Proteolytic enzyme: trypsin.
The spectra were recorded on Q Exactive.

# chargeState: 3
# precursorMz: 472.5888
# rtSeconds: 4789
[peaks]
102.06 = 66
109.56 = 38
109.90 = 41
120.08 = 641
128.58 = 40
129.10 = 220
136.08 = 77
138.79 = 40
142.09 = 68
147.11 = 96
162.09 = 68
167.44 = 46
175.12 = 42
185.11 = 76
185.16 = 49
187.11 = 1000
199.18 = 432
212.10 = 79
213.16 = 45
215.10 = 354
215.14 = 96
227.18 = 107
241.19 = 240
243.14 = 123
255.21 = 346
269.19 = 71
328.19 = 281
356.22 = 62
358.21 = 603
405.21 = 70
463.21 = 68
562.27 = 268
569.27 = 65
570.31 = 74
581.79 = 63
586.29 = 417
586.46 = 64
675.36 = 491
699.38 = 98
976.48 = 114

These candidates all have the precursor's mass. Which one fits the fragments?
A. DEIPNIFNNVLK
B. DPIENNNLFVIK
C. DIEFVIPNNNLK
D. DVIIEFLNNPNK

D = DVIIEFLNNPNK.

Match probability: 99%
Labelled peaks: 147.11 is y1, 358.21 is y3, 586.29 is y5, 699.38 is y6, 215.10 is b2, 328.19 is b3, 570.31 is b5, 129.10 is y1-H2O, 569.27 is y5-NH3, 187.11 is a2, 185.16 is int. VI-CO, 199.18 is int. II-CO, 212.10 is int. NP, 213.16 is int. VI, 215.14 is int. IE-CO, 227.18 is int. II, 243.14 is int. IE, 356.22 is int. IIE, 102.06 is E immonium, 120.08 is F immonium